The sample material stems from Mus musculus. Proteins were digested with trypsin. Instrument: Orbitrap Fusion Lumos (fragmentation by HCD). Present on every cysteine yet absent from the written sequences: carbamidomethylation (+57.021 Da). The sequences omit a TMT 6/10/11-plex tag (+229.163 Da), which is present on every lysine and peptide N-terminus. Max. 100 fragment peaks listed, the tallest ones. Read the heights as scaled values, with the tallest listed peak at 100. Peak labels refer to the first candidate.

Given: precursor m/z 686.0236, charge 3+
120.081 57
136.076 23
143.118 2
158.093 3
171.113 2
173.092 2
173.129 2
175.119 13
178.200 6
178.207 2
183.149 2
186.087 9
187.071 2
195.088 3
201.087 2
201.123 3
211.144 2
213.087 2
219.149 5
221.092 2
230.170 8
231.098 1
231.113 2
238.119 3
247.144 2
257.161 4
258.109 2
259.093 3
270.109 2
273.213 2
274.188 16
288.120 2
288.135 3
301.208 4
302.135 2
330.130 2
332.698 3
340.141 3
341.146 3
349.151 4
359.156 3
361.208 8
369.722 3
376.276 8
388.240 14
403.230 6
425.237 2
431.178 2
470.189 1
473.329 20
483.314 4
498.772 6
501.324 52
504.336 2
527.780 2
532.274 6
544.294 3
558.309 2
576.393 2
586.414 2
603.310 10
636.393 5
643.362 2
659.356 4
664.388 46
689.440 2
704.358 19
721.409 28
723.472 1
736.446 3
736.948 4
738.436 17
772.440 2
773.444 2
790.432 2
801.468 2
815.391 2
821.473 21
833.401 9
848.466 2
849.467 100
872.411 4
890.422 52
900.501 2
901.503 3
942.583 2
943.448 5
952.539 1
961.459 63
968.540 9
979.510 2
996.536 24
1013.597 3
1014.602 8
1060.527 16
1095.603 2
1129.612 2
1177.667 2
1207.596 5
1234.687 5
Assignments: 175.119: y1+, 274.188: y2+, 403.230: y3+, 532.274: y4+, 603.310: y5+, 704.358: y6+, 833.401: y7+, 890.422: y8+, 961.459: y9+, 1060.527: y10+, 1207.596: y11+, 301.208: b1+, 388.240: b2+, 501.324: b3+, 664.388: b4+, 721.409: b5+, 849.467: b6+, 996.536: b7+, 1095.603: b8+, 158.093: y1-NH3+, 257.161: y2-NH3+, 815.391: y7-H2O+, 872.411: y8-H2O+, 943.448: y9-H2O+, 483.314: b3-H2O+, 979.510: b7-NH3+, 273.213: a1+, 473.329: a3+, 636.393: a4+, 821.473: a6+, 968.540: a7+, 143.118: internal VA-CO, 171.113: internal VA, 173.092: internal TA, 173.129: internal SI-CO, 186.087: internal GQ, 187.071: internal GE, 201.087: internal AE, 201.123: internal SI, 213.087: internal ET-H2O, 219.149: internal FV-CO, 221.092: internal YG, 231.098: internal ET, 247.144: internal FV, 258.109: internal AGE, 259.093: internal EE, 270.109: internal GET-H2O, 288.120: internal GET, 302.135: internal ETA, 330.130: internal AEE, 349.151: internal YGQ, 359.156: internal AGET, 431.178: internal ETAE, 120.081: imm(F), 136.076: imm(Y), 230.170: intact tag
Peptide candidates:
- ASIYGQFVAGETAEEVR (99%)
PTMs: only the fixed ones; Formula: C88[13C]4H143N22[15N]O30; Intensity explained: 83%; Bond coverage: 16 of 16; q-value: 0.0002; Species: Mus musculus; Measured neutral mass: 2055.049 Da